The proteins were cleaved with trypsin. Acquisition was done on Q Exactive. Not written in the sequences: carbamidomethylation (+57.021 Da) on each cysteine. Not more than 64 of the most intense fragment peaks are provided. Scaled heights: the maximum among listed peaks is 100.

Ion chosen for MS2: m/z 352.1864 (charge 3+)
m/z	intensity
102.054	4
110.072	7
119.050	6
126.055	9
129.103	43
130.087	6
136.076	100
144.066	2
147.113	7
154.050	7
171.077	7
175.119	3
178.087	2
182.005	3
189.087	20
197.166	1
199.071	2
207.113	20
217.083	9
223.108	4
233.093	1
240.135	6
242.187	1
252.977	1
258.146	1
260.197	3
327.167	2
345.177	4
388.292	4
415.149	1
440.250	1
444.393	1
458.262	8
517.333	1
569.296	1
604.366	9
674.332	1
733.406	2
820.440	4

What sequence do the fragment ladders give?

Precursor (3+) at m/z 352.1864: neutral mass 1053.537 Da.

Take water plus a proton (19.018) as the start and read the y series from the C-terminus:
y1 147.113: +128.095 = K
y2 260.197: +113.084 = L/I
y3 388.292: +128.095 = K
y4 517.333: +129.041 = E
y5 604.366: +87.033 = S
y6 733.406: +129.040 = E
y7 820.440: +87.034 = S
Interval from the last y ion to the full peptide (MH+): 234.10 = a mass that would fit A + Y, or F + S, or H + P

That gives <234.10>SESEKLK; these steps do not settle the rest. I and L are not distinguished.

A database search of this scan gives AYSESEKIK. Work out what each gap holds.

The gap of 234.10 is AY, calculated 234.100.
Whole peptide: calculated 1053.534 Da, measured 1053.537.

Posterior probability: 99%
Ion assignments: 147.11 -> y1+ +K, 260.20 -> y2+ +I, 388.29 -> y3+ +K, 517.33 -> y4+ +E, 604.37 -> y5+ +S, 733.41 -> y6+ +E, 820.44 -> y7+ +S, 129.10 -> y1-H2O+, 130.09 -> y1-NH3+, 242.19 -> y2-H2O+, 207.11 -> a2+, 189.09 -> internal SE-CO, 199.07 -> internal SE-H2O, 217.08 -> internal SE, 240.14 -> internal EK-H2O, 258.15 -> internal EK, 327.17 -> internal SEK-H2O, 345.18 -> internal SEK, 458.26 -> internal SEKI, 102.05 -> E immonium, 136.08 -> Y immonium